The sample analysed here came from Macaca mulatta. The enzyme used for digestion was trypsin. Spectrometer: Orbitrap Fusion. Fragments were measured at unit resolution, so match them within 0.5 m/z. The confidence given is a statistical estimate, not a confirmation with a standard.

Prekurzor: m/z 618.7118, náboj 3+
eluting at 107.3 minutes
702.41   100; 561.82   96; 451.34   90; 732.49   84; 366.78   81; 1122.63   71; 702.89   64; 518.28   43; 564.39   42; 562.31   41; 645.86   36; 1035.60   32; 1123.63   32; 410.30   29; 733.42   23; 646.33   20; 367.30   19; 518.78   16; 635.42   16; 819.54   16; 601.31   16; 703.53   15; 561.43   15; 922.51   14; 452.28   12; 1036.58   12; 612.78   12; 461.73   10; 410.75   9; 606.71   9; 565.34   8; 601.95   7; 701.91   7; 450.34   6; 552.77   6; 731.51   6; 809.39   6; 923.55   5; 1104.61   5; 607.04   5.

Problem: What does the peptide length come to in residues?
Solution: It has 11 residues.

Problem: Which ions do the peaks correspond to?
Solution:
- y1 +K[TMTpro], 451.34
- y2 +I, 564.39
- y3 +A, 635.42
- y4 +P, 732.49
- y4^2+, 366.78
- y5 +S, 819.54
- y5^2+, 410.30
- b4, 809.39
- b5 +L, 922.51
- b5^2+, 461.73
- b6 +L, 1035.60
- b6^2+, 518.28
- b7 +S, 1122.63
- b7^2+, 561.82
- b9^2+ +PA, 645.86
- b10^2+ +I, 702.41
- b7-H2O, 1104.61
- b7-H2O^2+, 552.77
- b8-H2O^2+, 601.31
- p-H2O^3+, 612.78
- y1 isotope, 452.28
- y2 isotope, 565.34
- y4 isotope, 733.42
- b5 isotope, 923.55
- b6 isotope, 1036.58
- b7 isotope, 1123.63

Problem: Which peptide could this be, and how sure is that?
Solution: [TMTpro]-LEFDLLSPAIK[TMTpro]
Est. probability: 0.99

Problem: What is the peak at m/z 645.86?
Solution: The signal at m/z 645.86 corresponds to b9^2+, namely the first 9 residues (LEFDLLSPA), charge 2+.